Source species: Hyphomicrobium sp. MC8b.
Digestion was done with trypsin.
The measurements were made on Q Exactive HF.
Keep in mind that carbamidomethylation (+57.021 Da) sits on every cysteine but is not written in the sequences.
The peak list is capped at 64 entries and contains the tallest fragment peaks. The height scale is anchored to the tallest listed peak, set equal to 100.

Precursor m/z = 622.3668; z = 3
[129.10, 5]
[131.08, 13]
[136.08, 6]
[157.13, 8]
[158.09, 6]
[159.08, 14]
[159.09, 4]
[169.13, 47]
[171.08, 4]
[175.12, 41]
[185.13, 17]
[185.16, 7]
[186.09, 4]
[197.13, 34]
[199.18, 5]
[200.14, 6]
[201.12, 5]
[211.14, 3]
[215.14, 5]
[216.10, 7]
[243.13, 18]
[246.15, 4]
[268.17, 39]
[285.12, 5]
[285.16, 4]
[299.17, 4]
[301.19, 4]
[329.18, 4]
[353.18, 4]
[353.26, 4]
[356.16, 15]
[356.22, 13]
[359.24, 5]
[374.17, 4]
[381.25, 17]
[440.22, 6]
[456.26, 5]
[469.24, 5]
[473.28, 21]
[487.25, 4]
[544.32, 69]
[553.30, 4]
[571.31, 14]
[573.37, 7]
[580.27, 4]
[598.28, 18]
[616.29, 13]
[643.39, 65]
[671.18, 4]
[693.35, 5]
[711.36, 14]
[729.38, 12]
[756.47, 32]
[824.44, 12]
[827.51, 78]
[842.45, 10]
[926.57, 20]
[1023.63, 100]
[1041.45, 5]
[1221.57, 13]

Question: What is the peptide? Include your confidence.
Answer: SASGALELIPVALVANLAR (almost certain, 99%)

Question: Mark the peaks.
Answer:
a2 131.08
int. AL-28 157.13
y1-17 158.09
b2 159.08
int. PV-28 169.13
y1 175.12
int. AL 185.13
int. AN 186.09
int. PV 197.13
int. IP 211.14
int. LE-28 215.14
int. ASG 216.10
int. LE 243.13
y2 246.15
int. PVA 268.17
b4-18 285.12
int. VAN 285.16
int. ANL 299.17
b5-18 356.16
int. LEL 356.22
y3 359.24
b5 374.17
int. IPVA 381.25
y4-17 456.26
b6-18 469.24
y4 473.28
b6 487.25
y5 544.32
b7-18 598.28
b7 616.29
y6 643.39
b8-18 711.36
b8 729.38
y7 756.47
b9-18 824.44
y8 827.51
b9 842.45
y9 926.57
y10 1023.63

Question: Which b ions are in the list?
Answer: b2, b5, b6, b7, b8 and b9.

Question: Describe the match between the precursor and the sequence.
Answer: The expected m/z is 622.3667, making the error +0.2 ppm.

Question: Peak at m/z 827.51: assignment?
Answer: The ion at m/z 827.51 is y8, corresponding to the last 8 residues (ALVANLAR), charge 1+.

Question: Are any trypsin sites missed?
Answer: No missed cleavages.